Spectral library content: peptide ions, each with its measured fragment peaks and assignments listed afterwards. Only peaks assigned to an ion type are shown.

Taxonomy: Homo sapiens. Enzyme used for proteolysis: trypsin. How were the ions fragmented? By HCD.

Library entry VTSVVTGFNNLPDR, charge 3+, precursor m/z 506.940
187.1081/8 <internal SV>
194.1024/7 <y3^2>
201.1231/22 <b2>
270.1444/19 <b3-18>
290.1465/4 <y2>
369.2152/6 <b4-18>
370.1736/4 <y3-17>
387.1971/100 <y3>
500.2825/15 <y4>
614.3246/22 <y5>
711.3448/6 <y6-17>
728.3692/22 <y6>
858.4121/5 <y7-17>
932.4612/16 <y8>
1016.4727/7 <y9-17>
1033.4996/17 <y9>
1132.5586/8 <y10>
Probability correct: 99%

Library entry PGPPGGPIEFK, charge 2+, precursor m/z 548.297
120.0808/16 <imm. F>
127.0866/40 <a2>
129.1023/17 <y1-18>
130.0863/11 <y1-17>
147.1128/18 <y1>
155.0815/69 <b2>
212.1030/7 <internal PGG>
252.1341/9 <b3>
276.1707/4 <y2-18>
294.1811/30 <y2>
309.1557/7 <internal GPPG>
340.1865/4 <internal PIE>
349.1870/3 <b4>
405.2130/8 <y3-18>
422.2396/13 <internal PGGPI>
422.7315/36 <y8^2>
463.2298/8 <b6>
471.2580/35 <y9^2>
519.2924/10 <internal PPGGPI>
551.2821/19 <internal PGGPIE>
633.3609/8 <y5>
690.3820/13 <y6>
747.4039/28 <y7>
826.4471/6 <y8-18>
844.4572/100 <y8>
941.5095/14 <y9>
998.5302/23 <y10>
Probability correct: 99%